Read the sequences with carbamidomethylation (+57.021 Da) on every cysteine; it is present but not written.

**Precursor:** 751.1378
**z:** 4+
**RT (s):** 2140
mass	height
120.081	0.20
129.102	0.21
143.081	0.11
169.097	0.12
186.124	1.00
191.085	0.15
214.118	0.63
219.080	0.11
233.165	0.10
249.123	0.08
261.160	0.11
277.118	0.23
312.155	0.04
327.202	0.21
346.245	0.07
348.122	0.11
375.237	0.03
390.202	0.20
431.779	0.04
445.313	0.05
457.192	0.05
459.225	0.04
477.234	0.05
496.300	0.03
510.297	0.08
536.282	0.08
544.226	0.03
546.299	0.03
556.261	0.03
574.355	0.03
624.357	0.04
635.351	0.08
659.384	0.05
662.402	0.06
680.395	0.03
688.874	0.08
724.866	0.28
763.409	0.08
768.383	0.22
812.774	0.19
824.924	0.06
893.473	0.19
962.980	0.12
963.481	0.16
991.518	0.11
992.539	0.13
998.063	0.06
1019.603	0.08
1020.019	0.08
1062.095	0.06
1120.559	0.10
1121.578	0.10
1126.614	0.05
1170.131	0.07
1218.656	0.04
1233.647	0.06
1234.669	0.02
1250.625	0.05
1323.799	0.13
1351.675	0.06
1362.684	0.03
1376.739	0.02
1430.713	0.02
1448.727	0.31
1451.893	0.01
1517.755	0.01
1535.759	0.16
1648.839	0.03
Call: SMEFAPSEGAGTQDAAKPLEVLLLEKNR [90%]
Molecular formula: C130H213N35O44S; Theoretical neutral mass: 3000.5226 Da; Error: -0.2 ppm; Cleavages seen: 11 of 27; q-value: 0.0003; Protein match: Homeobox protein cut-like 1 (CUX1, P39880); Position in protein: 363-390; Species: Homo sapiens; Order not fixed by the main ion series: S1-M2, F4-A5, G9-A10, G11-A16, P18-L23, E25-R28
Ion assignments: 120.08 = immonium F, 812.77 = y23^3, 191.09 = a2, 1323.80 = y11, 219.08 = b2, 348.12 = b3, 1170.13 = y22^2, 1062.10 = y20^2, 998.06 = y18^2, 662.40 = y11^2, 659.38 = y5, 1126.61 = y21^2, 1218.66 = y23^2, 546.30 = y4, 1451.89 = y12

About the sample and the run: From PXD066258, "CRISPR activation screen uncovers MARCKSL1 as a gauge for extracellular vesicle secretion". Organism: Homo sapiens. The digesting enzyme was trypsin. Which fragmentation method? HCD.